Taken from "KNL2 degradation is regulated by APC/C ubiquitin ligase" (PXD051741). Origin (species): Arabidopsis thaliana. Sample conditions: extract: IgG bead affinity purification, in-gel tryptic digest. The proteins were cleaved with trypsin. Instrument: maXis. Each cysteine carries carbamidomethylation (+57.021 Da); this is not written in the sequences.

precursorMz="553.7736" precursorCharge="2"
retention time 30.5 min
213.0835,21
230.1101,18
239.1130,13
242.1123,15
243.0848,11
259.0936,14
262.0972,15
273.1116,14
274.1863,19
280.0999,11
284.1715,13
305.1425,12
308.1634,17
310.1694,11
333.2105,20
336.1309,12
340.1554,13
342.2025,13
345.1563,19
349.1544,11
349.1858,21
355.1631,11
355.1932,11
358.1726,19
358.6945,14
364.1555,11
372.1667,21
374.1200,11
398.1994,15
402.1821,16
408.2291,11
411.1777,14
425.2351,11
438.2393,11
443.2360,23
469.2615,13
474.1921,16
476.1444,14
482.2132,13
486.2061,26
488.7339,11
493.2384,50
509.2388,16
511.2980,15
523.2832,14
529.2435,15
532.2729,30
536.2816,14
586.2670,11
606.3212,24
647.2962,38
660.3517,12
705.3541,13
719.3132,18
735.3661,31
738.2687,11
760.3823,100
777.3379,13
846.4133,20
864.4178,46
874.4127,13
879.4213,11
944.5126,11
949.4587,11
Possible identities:
  EIEELCSVK [99%]
Mods: only the fixed ones; Calculated monoisotopic mass: 1105.5325 Da; Precursor mass error: +0.1 ppm; Measured neutral mass: 1105.533 Da
Marked peaks:
213.0835,21 ?
230.1101,18 ?
239.1130,13 ?
242.1123,15 ?
243.0848,11 ?
259.0936,14 ?
262.0972,15 ?
273.1116,14 ?
274.1863,19 ?
280.0999,11 ?
284.1715,13 ?
305.1425,12 ?
308.1634,17 ?
310.1694,11 ?
333.2105,20 y3
336.1309,12 ?
340.1554,13 ?
342.2025,13 ?
345.1563,19 ?
349.1544,11 ?
349.1858,21 ?
355.1631,11 ?
355.1932,11 ?
358.1726,19 ?
358.6945,14 ?
364.1555,11 ?
372.1667,21 b3
374.1200,11 ?
398.1994,15 ?
402.1821,16 ?
408.2291,11 ?
411.1777,14 ?
425.2351,11 ?
438.2393,11 ?
443.2360,23 ?
469.2615,13 ?
474.1921,16 ?
476.1444,14 ?
482.2132,13 ?
486.2061,26 ?
488.7339,11 ?
493.2384,50 y4
509.2388,16 ?
511.2980,15 ?
523.2832,14 ?
529.2435,15 ?
532.2729,30 ?
536.2816,14 ?
586.2670,11 ?
606.3212,24 y5
647.2962,38 ?
660.3517,12 ?
705.3541,13 ?
719.3132,18 ?
735.3661,31 y6
738.2687,11 ?
760.3823,100 ?
777.3379,13 ?
846.4133,20 ?
864.4178,46 y7
874.4127,13 ?
879.4213,11 ?
944.5126,11 ?
949.4587,11 ?